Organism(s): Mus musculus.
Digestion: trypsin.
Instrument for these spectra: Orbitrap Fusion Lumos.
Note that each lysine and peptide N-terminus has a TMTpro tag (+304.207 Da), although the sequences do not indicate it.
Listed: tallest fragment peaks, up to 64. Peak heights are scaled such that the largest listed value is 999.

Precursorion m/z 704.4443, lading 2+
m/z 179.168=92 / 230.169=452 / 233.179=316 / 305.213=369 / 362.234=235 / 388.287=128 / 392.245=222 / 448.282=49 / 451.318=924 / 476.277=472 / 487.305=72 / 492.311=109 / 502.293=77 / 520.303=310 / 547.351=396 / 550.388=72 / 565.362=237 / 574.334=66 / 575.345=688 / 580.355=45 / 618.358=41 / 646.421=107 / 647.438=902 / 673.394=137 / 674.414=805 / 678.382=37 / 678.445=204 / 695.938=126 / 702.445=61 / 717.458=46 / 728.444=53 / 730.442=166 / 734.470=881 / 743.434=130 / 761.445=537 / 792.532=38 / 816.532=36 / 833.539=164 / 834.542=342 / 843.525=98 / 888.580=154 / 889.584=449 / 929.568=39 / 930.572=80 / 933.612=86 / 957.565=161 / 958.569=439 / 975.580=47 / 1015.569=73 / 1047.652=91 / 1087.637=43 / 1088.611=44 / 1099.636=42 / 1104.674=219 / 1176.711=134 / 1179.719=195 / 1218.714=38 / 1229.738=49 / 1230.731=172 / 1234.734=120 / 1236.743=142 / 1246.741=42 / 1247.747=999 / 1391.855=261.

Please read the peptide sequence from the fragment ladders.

Given a precursor m/z of 704.4443 and a charge of 2+, the neutral mass equals 1406.874 Da.

y ions: C-terminus first, starting mass water plus a proton (19.018):
y1 451.318: +432.300 = K(+304.21)
y2 550.388: +99.070 = V
y3 647.438: +97.050 = P
y4 734.470: +87.032 = S
y5 833.539: +99.069 = V
Between the last y ion and the whole peptide (MH+): 574.34 = a gap, perhaps N + R, after taking off the terminal +304.21

From the N-terminus, the b series, with one proton (1.007) as its origin:
b1 362.234: +361.227 = G with the terminal +304.21
b2 476.277: +114.043 = N
b3 575.345: +99.068 = V
b4 674.414: +99.069 = V
b5 761.445: +87.031 = S
b7 957.565: +196.120 = a gap, perhaps P + V
End of the b ladder to MH+ - H2O: 432.31 = K(+304.21)

Record: peptide GNVVSPVK, matched; mass 1406.874 Da, calculated.

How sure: 99%
Interpreted peaks: 451.318 (y1); 647.438 (y3); 734.470 (y4); 674.414 (b4); 575.345 (b3); 761.445 (b5); 476.277 (b2); 547.351 (a3); 305.213 (tag ion); 362.234 (b1); 833.539 (y5); 957.565 (b7); 743.434 (b5-H2O); 646.421 (a4); 550.388 (y2); 448.282 (a2); 929.568 (a7)